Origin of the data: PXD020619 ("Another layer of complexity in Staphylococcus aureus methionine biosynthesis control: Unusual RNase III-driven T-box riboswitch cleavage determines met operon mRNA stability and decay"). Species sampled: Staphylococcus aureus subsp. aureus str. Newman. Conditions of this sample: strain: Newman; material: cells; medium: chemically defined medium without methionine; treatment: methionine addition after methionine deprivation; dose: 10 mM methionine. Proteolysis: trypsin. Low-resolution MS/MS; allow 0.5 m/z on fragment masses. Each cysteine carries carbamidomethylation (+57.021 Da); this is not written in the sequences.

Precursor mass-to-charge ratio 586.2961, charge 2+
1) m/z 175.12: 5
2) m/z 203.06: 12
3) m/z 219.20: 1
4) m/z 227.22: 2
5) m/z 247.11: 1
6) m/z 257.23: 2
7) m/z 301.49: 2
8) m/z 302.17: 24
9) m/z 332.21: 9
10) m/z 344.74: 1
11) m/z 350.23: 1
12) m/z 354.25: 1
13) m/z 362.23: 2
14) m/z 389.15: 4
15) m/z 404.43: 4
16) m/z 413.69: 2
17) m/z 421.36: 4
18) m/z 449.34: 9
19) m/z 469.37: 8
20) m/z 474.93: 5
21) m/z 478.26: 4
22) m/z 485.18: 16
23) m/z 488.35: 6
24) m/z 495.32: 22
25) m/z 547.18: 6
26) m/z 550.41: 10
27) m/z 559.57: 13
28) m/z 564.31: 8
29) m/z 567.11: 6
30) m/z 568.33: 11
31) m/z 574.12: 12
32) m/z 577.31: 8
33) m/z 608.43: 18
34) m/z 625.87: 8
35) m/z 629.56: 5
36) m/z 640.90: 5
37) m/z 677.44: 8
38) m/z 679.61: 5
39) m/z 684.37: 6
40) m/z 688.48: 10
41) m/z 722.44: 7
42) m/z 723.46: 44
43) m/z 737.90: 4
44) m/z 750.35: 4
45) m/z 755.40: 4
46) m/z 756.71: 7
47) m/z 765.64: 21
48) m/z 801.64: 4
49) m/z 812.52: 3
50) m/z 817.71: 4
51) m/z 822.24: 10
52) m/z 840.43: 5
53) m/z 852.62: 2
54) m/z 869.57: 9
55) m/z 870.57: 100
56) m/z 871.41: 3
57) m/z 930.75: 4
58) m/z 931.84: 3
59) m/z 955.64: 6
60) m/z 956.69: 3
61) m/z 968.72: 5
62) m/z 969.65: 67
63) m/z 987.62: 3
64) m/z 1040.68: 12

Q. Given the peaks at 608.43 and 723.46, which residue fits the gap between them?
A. Measured gap 115.03 versus residue mass 115.03: a match to aspartate (D).

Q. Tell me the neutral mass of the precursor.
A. 1170.578 Da. Working: subtract the proton mass 1.00728 from the m/z, then multiply by 2.

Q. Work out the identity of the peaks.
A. {"y2 +FR[+10.0083]": 332.21, "y3 +Y": 495.32, "y4 +L": 608.43, "y5 +D": 723.46, "y6 +F": 870.57, "y7 +V": 969.65, "y8 +A": 1040.68, "b2 +MA": 203.06, "b3 +V": 302.17, "b4 +F": 449.34, "b5 +D": 564.31, "b6 +L": 677.44, "b7 +Y": 840.43, "b8 +F": 987.62, "y3-NH3": 478.26, "a2": 175.12, "a7": 812.52, "p-H2O++": 577.31, "y6 M+1": 871.41}

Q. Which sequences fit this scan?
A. MAVFDLYFR[+10.0083] [almost certain, 99%]

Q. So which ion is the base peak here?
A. Ion: y6. m/z: 870.57. Corresponds to the last 6 residues (FDLYFR), charge 1+.

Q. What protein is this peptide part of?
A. Nicotinate phosphoribosyltransferase (nadC, A0A0H3K9A0), residues 33 to 41.

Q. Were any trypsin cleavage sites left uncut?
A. There are none.